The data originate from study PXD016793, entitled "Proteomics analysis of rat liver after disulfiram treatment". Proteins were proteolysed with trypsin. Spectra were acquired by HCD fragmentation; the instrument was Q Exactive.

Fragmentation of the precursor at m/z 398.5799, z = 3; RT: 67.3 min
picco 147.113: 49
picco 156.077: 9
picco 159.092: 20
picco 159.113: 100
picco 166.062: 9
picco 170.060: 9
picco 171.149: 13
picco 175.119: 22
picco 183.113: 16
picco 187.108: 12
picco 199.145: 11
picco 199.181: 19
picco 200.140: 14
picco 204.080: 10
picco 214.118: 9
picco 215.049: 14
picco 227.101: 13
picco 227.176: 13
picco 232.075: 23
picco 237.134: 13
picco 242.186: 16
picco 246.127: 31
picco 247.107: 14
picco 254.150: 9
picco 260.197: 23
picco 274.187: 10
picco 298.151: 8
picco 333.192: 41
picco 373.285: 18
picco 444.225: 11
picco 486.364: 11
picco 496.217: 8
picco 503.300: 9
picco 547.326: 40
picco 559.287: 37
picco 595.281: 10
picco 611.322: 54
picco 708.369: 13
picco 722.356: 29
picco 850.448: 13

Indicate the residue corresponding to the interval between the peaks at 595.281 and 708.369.
For a gap of 113.088, the match is leucine or isoleucine (L/I), with residue mass 113.084.

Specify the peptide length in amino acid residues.
The peptide has 10 residues.

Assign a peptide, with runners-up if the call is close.
VHKDDLILLK
Conf.: 99%

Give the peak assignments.
y1 147.113, y2 260.197, y3 373.285, y4 486.364, b2 237.134, b5 595.281, b5(2+) 298.151, b6 708.369, y2-H2O 242.186

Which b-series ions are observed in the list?
b2, b5 and b6.

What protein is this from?
Syntaxin-17 (Stx17, Q9Z158), residues 79 to 88.

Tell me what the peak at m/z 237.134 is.
At m/z 237.134: b2, corresponding to the first 2 residues (VH), charge 1+.